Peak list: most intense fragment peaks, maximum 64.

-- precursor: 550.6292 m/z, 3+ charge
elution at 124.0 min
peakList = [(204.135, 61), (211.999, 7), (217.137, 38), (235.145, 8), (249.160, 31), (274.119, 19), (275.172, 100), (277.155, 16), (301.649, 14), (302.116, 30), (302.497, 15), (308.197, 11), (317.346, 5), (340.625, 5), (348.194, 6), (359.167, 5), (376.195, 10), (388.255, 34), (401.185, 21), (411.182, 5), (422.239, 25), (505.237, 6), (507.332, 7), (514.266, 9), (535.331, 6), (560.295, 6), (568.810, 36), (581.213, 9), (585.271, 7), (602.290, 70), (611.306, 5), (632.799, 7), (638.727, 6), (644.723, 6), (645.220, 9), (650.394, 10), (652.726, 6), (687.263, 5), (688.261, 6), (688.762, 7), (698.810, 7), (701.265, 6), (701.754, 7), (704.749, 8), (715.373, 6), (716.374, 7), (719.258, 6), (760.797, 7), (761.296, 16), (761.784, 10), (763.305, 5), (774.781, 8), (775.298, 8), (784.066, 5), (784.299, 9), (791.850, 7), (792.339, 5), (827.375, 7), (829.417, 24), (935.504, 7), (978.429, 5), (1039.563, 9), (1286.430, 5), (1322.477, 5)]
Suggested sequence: DWVIPPINLPENSR, firm, 99%
Chemical formula: C75H116N20O22 | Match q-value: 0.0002 | Protein's organism: Homo sapiens | Residues whose order the peaks leave open: D1-W2, P6-I7, N12-R14
Assignments: y5 602.290; y10^2 568.810; b2 302.116; int. PPIN 422.239; y7 829.417; b3 401.185; a2 274.119; y5^2 301.649; int. IPP 308.197; y3 376.195; b4 514.266; y9 1039.563; y5-17 585.271; b8 935.504; y10-17^2 560.295; y4 505.237; y6 715.373; y3-17 359.167

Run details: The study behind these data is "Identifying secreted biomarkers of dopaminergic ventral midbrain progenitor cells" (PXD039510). The sample was sourced from Homo sapiens. Conditions of this sample: method: label-free LC-MS/MS, Q Exactive HF-X. The digesting enzyme was trypsin. Fragmentation was done with HCD.